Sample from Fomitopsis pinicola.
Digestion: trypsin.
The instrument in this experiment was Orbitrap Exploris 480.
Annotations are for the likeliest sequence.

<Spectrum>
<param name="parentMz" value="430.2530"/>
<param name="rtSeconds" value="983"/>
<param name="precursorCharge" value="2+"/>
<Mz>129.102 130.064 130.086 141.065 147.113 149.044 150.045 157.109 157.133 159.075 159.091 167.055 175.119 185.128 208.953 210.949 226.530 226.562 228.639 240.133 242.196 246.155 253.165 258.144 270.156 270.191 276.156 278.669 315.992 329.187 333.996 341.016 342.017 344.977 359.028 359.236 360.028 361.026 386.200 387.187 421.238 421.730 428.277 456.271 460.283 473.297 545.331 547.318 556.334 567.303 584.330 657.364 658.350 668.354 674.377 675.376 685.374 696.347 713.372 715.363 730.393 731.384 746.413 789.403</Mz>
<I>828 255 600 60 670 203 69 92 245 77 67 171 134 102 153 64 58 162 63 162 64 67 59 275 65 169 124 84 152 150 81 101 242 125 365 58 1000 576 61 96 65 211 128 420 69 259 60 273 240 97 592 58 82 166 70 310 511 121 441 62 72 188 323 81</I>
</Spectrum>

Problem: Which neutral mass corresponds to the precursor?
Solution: Using (m/z − 1.00728) × 2, the mass is 858.491 Da.

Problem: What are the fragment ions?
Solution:
175.119	y1
246.155	y2
359.236	y3
460.283	y4
547.318	y5
675.376	y6
746.413	y7
185.128	b2
157.109	y1-H2O
657.364	y6-H2O
658.350	y6-NH3
329.187	y6-H2O++
668.354	b7-NH3
157.133	a2

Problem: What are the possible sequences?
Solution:
* IAQSTLAR, 0.99

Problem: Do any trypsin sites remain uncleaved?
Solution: No site was missed.

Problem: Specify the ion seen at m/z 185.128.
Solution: At m/z 185.128 the ion is b2, which denotes the first 2 residues (IA), charge 1+.

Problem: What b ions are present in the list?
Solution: b2.

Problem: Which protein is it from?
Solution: Glyoxylate reductase (DAEQUDRAFT_667676, A0A165R6Y6, Daedalea quercina), residues 191 to 198; it is shared, with other genes numbering 1.